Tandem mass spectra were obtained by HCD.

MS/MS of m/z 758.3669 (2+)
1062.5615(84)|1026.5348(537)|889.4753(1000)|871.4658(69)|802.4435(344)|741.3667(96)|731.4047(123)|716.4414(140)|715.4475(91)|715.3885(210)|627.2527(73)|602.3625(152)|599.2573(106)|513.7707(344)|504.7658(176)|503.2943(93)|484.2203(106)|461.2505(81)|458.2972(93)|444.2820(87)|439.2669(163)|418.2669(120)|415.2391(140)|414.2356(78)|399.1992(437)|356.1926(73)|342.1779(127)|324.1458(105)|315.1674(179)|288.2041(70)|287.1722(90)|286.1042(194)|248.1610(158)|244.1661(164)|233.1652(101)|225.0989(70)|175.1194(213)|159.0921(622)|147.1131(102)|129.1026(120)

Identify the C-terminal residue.
R, that is, arginine.

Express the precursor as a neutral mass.
Using (m/z − 1.00728) × 2, the mass is 1514.719 Da.

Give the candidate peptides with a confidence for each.
DSTWHSAEVIQSR (prob. 99%)

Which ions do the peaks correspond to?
[(159.0921, "immonium W"), (175.1194, "y1"), (225.0989, "int(HS)"), (286.1042, "b3-H2O"), (324.1458, "int(WH)"), (503.2943, "y4"), (504.7658, "y9-H2O++"), (513.7707, "y9++"), (599.2573, "a5"), (602.3625, "y5"), (627.2527, "b5"), (731.4047, "y6"), (802.4435, "y7"), (871.4658, "y8-H2O"), (889.4753, "y8"), (1026.5348, "y9")]